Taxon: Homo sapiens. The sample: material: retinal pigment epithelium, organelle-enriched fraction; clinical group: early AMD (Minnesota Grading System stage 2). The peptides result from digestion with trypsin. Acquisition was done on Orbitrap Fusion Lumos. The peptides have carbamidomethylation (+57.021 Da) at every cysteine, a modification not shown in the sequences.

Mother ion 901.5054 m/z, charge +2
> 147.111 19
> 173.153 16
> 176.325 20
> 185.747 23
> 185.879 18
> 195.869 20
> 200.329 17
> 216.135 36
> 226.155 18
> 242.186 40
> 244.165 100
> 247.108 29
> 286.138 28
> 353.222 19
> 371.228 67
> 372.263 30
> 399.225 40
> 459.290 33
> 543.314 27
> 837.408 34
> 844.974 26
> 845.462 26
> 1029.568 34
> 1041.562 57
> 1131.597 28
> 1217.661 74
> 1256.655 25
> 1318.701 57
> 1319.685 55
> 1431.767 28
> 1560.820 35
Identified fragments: y1 at 147.111 | int. SK at 216.135 | y2-H2O at 226.155 | b2 at 242.186 | y2 at 244.165 | b3-H2O at 353.222 | b3 at 371.228 | y3 at 372.263 | y4 at 459.290 | y15++ at 844.974 | y9 at 1029.568 | y11 at 1217.661 | y12 at 1318.701 | y13 at 1431.767 | y14 at 1560.820
Peptide call: IKELTSTCSPIISKPK [0.99]
Error: -3.1 ppm; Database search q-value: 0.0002; Taxon: Homo sapiens; Precursor neutral mass: 1800.996 Da; Residues the ladder does not order: S6-T7, C8-I12